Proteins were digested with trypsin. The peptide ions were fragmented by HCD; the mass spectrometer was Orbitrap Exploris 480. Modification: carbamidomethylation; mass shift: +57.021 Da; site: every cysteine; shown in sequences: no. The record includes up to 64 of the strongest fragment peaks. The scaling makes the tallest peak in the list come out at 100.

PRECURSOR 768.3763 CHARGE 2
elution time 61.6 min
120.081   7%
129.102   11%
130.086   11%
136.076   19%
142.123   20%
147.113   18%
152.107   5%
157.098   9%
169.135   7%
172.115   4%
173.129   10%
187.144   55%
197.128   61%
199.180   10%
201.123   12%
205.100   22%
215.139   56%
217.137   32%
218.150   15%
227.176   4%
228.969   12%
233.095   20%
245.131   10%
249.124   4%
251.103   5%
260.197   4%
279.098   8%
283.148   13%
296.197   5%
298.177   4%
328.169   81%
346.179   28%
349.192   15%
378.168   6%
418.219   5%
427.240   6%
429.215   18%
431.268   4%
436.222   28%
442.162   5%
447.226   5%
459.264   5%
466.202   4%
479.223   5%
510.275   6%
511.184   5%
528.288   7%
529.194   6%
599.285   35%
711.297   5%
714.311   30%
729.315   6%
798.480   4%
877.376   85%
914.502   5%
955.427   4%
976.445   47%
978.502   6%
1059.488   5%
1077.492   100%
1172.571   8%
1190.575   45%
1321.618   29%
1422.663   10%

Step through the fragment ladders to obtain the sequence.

The precursor appears at m/z 768.3763 with charge 2+; its neutral mass is 1534.738 Da.

From a start of water plus a proton (19.018), the y ions read from the C-terminal end:
y1 147.113: +128.095 = K
y2 218.150: +71.037 = A
y3 349.192: +131.042 = M
y4 436.222: +87.030 = S
y5 599.285: +163.063 = Y
y6 714.311: +115.026 = D
y7 877.376: +163.065 = Y
y8 976.445: +99.069 = V
y9 1077.492: +101.047 = T
y10 1190.575: +113.083 = L/I
y11 1321.618: +131.043 = M
y12 1422.663: +101.045 = T
Final y -> MH+: 113.08 = L/I

The b series is read from the N-terminus and starts from a proton (1.007):
b2 215.139: +214.132 = a gap consistent with L/I + T
b3 346.179: +131.040 = M
b4 459.264: +113.085 = L/I

The match is the peptide ITMLTVYDYSMAK. Its calculated mass is 1534.741 Da. The ladders do not distinguish L from I.

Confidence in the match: 99%
Assignments:
- 129.10: y(1)-H2O
- 130.09: y(1)-NH3
- 136.08: immonium Y
- 147.11: y(1)
- 187.14: a(2)
- 197.13: b(2)-H2O
- 201.12: y(2)-NH3
- 205.10: internal TM-CO
- 215.14: b(2)
- 217.14: internal ML-CO
- 218.15: y(2)
- 233.10: internal TM
- 245.13: internal ML
- 251.10: internal YS
- 279.10: internal YD
- 328.17: b(3)-H2O
- 346.18: b(3)
- 349.19: y(3)
- 378.17: internal VYD
- 431.27: a(4)
- 436.22: y(4)
- 442.16: internal YDY
- 447.23: internal TMLT
- 459.26: b(4)
- 529.19: internal YDYS
- 599.29: y(5)
- 714.31: y(6)
- 877.38: y(7)
- 976.45: y(8)
- 1059.49: y(9)-H2O
- 1077.49: y(9)
- 1172.57: y(10)-H2O
- 1190.58: y(10)
- 1321.62: y(11)
- 1422.66: y(12)